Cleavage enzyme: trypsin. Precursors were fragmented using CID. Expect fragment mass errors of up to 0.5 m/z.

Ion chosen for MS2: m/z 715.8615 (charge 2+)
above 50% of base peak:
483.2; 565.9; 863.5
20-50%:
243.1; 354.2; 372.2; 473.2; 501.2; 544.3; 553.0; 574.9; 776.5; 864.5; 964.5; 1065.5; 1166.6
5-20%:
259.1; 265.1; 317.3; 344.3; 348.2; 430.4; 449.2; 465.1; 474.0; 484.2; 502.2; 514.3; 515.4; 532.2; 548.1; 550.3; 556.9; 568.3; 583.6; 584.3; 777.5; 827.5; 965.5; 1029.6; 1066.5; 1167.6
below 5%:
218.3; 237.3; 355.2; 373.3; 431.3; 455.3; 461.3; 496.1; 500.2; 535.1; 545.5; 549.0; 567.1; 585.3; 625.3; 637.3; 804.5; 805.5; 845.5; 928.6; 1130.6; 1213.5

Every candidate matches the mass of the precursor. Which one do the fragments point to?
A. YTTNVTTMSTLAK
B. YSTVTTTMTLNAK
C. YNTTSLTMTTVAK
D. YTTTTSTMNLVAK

D
Matched b and y ion counts: 6 for A, 2 for B, 5 for C and 14 for D.

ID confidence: 0.99
Fragment assignments: 218.3 [y2], 317.3 [y3], 430.4 [y4], 544.3 [y5], 776.5 [y7], 863.5 [y8], 964.5 [y9], 483.2 [y9(2+)], 1065.5 [y10], 1166.6 [y11], 265.1 [b2], 568.3 [b5], 1213.5 [b11], 845.5 [y8-H2O], 574.9 [y11-H2O(2+)], 348.2 [b3-H2O], 449.2 [b4-H2O], 550.3 [b5-H2O], 637.3 [b6-H2O], 545.5 [y5 13C], 777.5 [y7 13C], 864.5 [y8 13C], 965.5 [y9 13C], 1066.5 [y10 13C], 1167.6 [y11 13C]